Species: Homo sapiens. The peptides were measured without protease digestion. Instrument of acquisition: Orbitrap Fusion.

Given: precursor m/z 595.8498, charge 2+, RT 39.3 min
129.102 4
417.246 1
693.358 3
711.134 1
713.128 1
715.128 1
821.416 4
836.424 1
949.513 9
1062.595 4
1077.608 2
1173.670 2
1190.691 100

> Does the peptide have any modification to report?
No modification to report.

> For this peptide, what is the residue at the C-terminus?
Leucine or isoleucine, symbol L/I.

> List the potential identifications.
KLKQFEERL, almost certain, 99%

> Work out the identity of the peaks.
[(417.246, "y3"), (693.358, "y5"), (821.416, "y6"), (949.513, "y7"), (1062.595, "y8"), (1190.691, "prec")]

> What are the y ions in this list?
y3, y5, y6, y7 and y8.